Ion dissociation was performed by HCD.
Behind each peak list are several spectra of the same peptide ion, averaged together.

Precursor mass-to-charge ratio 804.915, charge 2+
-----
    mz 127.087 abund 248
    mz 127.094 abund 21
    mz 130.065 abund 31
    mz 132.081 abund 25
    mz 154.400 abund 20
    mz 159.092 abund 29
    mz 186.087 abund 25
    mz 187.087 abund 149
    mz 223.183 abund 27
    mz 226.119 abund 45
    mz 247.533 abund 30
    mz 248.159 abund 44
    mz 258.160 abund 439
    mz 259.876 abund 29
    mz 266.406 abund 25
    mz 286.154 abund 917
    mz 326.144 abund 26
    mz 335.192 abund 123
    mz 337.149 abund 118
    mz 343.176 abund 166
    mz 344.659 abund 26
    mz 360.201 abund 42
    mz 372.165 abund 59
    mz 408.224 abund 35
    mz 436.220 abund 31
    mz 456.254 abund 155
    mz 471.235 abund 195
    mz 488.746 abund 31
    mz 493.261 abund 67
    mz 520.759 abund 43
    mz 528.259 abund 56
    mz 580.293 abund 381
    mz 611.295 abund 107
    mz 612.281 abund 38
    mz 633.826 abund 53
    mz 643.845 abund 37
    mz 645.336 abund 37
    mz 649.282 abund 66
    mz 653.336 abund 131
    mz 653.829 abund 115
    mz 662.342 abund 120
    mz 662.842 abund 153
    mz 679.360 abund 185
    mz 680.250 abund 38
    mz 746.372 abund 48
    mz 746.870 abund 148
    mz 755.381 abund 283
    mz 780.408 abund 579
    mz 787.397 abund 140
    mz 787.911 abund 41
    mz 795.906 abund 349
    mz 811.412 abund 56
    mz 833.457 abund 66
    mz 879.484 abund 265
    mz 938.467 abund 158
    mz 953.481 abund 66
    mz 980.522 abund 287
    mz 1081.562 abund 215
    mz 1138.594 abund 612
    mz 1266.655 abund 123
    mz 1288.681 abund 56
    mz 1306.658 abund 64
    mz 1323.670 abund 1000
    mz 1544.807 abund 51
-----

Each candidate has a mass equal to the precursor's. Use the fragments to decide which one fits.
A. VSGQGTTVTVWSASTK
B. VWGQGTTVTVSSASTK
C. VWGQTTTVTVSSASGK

B, which is VWGQGTTVTVSSASTK. Matched b and y fragment ions: 6 for A, 19 for B and 9 for C.

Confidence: secure
Ion assignments: 1323.670 = y14, 286.154 = b2, 1138.594 = y12, 780.408 = y8, 258.160 = a2, 580.293 = y6, 795.906 = precursor-H2O²⁺, 980.522 = y10, 755.381 = y15²⁺, 879.484 = y9, 1081.562 = y11, 471.235 = b4, 679.360 = y7, 343.176 = b3, 662.842 = y14²⁺ isotope, 746.870 = y15-NH3²⁺, 653.336 = y14-H2O²⁺, 335.192 = y3, 1266.655 = y13, 662.342 = y14²⁺, 653.829 = y14-NH3²⁺, 611.295 = b6-H2O, 493.261 = y5, 1306.658 = y14-NH3, 372.165 = int(WGQ), 528.259 = b5, 811.412 = b8-H2O, 633.826 = y13²⁺, 746.372 = y15-H2O²⁺, 248.159 = y2, 612.281 = b6-NH3, 159.092 = imm. W, 186.087 = int(GQ)